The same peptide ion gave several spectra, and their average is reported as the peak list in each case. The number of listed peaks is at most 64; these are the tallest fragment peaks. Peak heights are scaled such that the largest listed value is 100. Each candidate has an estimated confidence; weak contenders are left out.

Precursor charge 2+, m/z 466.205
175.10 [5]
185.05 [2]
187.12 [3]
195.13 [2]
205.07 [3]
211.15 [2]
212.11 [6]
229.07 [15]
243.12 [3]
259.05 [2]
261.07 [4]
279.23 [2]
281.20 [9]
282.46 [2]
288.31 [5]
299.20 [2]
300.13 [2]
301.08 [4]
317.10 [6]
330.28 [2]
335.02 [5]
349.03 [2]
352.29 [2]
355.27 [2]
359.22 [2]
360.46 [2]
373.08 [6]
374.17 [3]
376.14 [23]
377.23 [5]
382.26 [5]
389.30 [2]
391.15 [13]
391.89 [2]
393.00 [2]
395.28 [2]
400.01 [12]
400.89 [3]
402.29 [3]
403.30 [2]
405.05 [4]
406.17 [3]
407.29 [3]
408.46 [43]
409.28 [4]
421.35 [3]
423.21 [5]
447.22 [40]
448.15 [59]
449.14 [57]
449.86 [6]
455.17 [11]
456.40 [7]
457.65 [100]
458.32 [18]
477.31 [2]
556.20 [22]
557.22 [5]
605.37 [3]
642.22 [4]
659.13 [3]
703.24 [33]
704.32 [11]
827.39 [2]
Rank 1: NNFTS[Phospho]IR 95%
Cleavages seen: 5 of 6; Protein match: Protein DOP1 homolog PFC0245c (PFC0245c, O97239); Taxon: Plasmodium falciparum
Marked peaks:
- 457.65: prec-H2O^2
- 703.24: y5
- 376.14: b3
- 556.20: y4
- 458.32: y4-H3PO4
- 229.07: b2
- 455.17: y3
- 704.32: y5 iso1
- 212.11: b2-NH3
- 377.23: b3 iso1
- 175.10: y1
- 557.22: y4 iso1
- 288.31: y2
- 605.37: y5-H3PO4
- 477.31: b4
- 359.22: b3-NH3

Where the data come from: Taxon: Plasmodium falciparum. Ion dissociation was performed by CID. Fragment m/z values are accurate only to about 0.5.